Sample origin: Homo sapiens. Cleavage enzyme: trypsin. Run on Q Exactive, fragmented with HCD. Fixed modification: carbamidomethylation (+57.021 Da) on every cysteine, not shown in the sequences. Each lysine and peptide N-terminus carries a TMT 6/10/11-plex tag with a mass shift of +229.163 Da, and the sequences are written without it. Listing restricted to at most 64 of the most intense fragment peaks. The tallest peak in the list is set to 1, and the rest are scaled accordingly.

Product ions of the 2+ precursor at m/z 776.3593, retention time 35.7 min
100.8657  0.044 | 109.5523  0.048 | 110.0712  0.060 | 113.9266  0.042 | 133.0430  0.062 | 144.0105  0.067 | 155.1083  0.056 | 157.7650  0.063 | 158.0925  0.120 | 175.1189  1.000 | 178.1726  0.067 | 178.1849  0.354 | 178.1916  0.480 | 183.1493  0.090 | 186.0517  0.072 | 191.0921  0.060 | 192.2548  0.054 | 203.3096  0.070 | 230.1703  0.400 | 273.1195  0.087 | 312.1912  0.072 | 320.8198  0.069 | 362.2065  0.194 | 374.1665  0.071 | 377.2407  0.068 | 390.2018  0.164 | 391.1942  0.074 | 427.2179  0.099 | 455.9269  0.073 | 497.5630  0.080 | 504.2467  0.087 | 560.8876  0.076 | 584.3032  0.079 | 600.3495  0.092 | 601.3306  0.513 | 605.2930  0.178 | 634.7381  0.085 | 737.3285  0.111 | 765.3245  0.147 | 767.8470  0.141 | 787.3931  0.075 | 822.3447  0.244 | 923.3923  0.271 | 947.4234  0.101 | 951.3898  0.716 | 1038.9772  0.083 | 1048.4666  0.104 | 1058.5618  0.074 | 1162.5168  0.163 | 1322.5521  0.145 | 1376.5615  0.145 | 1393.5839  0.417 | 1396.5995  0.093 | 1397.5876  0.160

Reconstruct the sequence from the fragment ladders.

For precursor m/z 776.3593 and charge 2+: neutral mass 1550.704 Da.

Here is the y series, read from the C-terminus and starting from water plus a proton (19.018):
y1 175.1189: +156.1011 = R
y3 391.1942: +216.0753 = possibly D + T, or E + S
y5 601.3306: +210.1364 = possibly L/I + P
y(n) 787.3931: +186.0625 = possibly W, or A + D, or E + G
y(n) 947.4234: +160.0303 = C(+57.02)
y(n) 1048.4666: +101.0432 = T
y(n) 1162.5168: +114.0502 = N
Gap from the last y ion to MH+: 389.19 = C(+57.02) with the terminal +229.16

From a start of one proton (1.007), the b ions read from the N-terminal end:
b1 390.2018: +389.1945 = C(+57.02) with the terminal +229.16
b2 504.2467: +114.0449 = N
b3 605.2930: +101.0463 = T
b4 765.3245: +160.0315 = C(+57.02)
b5 822.3447: +57.0202 = G
b6 951.3898: +129.0451 = E

The steps fix CNTCGE(210.1364 Da)(216.0753 Da)R, where a mass stands for residues that they leave open.

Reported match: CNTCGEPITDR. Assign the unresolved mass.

PI weighs 210.137, for the gap of 210.1364.
TD weighs 216.075, for the gap of 216.0753.
Calculated mass 1550.702 Da; observed 1550.704 Da.

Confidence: secure, 99%
Explained peaks: 133.0430 immonium C(cam), 158.0925 y1-NH3, 175.1189 y1, 230.1703 whole tag, 273.1195 y2-NH3, 312.1912 internal PIT, 362.2065 a1, 374.1665 y3-NH3, 390.2018 b1, 391.1942 y3, 427.2179 internal PITD, 504.2467 b2, 584.3032 y5-NH3, 601.3306 y5, 605.2930 b3, 737.3285 a4, 765.3245 b4, 767.8470 p-NH3++, 787.3931 y7, 822.3447 b5, 923.3923 a6, 947.4234 y8, 951.3898 b6, 1048.4666 y9, 1162.5168 y10